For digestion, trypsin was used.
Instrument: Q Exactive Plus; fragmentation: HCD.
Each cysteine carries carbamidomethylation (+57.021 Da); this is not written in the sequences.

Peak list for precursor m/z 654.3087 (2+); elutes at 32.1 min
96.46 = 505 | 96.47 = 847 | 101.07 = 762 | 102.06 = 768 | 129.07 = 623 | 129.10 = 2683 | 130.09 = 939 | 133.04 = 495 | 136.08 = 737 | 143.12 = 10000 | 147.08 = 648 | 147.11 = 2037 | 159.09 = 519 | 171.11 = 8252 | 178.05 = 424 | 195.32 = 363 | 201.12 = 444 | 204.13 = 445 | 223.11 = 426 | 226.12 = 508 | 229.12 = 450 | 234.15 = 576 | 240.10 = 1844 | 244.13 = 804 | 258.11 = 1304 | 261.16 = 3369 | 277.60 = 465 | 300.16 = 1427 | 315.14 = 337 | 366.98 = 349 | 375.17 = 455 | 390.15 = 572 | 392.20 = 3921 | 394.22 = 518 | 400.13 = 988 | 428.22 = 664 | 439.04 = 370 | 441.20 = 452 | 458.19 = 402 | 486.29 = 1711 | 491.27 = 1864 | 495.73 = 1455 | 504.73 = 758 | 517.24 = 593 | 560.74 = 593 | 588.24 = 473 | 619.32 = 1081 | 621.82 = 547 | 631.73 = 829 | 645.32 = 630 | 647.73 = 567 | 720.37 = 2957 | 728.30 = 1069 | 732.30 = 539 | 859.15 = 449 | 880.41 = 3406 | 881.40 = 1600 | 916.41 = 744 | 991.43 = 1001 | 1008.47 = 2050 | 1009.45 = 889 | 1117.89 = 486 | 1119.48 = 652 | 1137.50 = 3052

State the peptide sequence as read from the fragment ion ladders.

Precursor neutral mass is 1306.603 Da (m/z 654.3087, charge state 2+).

y series, read from the C-terminus, starting from water plus a proton (19.018):
y1 147.11: +128.09 = K
y2 261.16: +114.05 = N
y3 392.20: +131.04 = M
y4 491.27: +99.07 = V
y5 619.32: +128.05 = Q
y6 720.37: +101.05 = T
y7 880.41: +160.04 = C(+57.02)
y8 1008.47: +128.06 = Q
y9 1137.50: +129.03 = E
How far from the last y ion to MH+? 170.11 = a gap that could be A + V, or G + L/I

In the b series, reading runs from the N-terminus and begins at a proton (1.007):
b2 171.11: +170.10 = a gap that could be A + V, or G + L/I
b3 300.16: +129.05 = E
b4 428.22: +128.06 = Q
b5 588.24: +160.02 = C(+57.02)
b? 916.41: +328.17 = an open gap
Remainder from the last b ion to MH+ minus water: 373.19 = an open gap

That gives {170.10}EQCTQVMNK; these steps do not settle the rest.

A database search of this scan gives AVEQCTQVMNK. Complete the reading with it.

AV weighs 170.106, for the gap of 170.10.
Total: 1306.601 Da calculated, 1306.603 Da from the precursor.

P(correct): 0.99
Peak annotations: 101.07: immonium Q, 102.06: immonium E, 129.10: y1-H2O, 130.09: y1-NH3, 133.04: immonium C(cam), 143.12: a2, 147.11: y1, 171.11: b2, 201.12: internal-VE-CO, 229.12: internal-VE, 240.10: internal-EQ-H2O, 244.13: y2-NH3, 258.11: internal-EQ, 261.16: y2, 300.16: b3, 375.17: y3-NH3, 390.15: internal-QCT, 392.20: y3, 428.22: b4, 491.27: y4, 495.73: y8-H2O++, 504.73: y8++, 560.74: y9-NH3++, 588.24: b5, 619.32: y5, 720.37: y6, 880.41: y7, 916.41: b8, 991.43: y8-NH3, 1008.47: y8, 1137.50: y9